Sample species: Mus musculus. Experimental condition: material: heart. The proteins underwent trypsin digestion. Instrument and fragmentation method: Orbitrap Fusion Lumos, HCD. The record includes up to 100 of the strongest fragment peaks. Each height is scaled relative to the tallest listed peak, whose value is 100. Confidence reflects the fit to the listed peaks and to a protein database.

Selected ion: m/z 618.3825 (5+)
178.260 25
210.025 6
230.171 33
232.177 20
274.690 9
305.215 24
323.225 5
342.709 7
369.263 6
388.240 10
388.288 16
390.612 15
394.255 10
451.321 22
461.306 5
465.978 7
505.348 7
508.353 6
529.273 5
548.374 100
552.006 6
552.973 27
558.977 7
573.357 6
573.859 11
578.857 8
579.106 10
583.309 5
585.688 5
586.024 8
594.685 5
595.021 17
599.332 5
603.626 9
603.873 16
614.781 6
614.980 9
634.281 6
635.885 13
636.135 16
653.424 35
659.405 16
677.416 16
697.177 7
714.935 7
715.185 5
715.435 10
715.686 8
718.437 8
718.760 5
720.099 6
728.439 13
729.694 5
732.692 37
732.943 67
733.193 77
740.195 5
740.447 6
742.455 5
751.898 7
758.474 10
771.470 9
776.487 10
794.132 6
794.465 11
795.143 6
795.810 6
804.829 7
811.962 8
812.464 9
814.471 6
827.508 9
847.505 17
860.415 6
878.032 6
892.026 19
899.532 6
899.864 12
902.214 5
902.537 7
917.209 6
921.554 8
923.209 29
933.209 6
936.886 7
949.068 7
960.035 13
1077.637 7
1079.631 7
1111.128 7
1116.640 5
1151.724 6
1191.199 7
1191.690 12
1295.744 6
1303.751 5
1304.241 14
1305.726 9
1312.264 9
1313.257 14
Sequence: [+304.2071]-K[+304.2071]K[+304.2071]PEEEEPK[+304.2071]VEPK[+304.2071]
Match probability: 99%
Modified residues: a TMTpro tag on the N-terminus, a TMTpro tag on K1, a TMTpro tag on K2, a TMTpro tag on K9 and a TMTpro tag on K13
Molecular formula: C109[13C]35H240N22[15N]10O39
Theoretical neutral mass: 3086.8658 Da
Error: +3.3 ppm
Backbone bonds with an ion: 9 of 12
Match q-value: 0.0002
Source protein: Titin (Ttn, A2ASS6)
Location: 12746-12758
Protein's organism: Mus musculus
Neutral mass: 3086.876 Da
Fragment matches: 274.690 is y2++; 305.215 is whole tag; 369.263 is b1++; 390.612 is b2+++; 451.321 is y1; 465.978 is b4+++; 548.374 is y2; 552.006 is b6+++; 595.021 is b7+++; 614.781 is p-H2O^5; 614.980 is p-NH3^5; 653.424 is y6++; 659.405 is y3-H2O; 677.416 is y3; 758.474 is y4-H2O; 771.470 is b9+++; 776.487 is y4; 827.508 is b6++; 847.505 is b11+++; 892.026 is b7++; 960.035 is y11++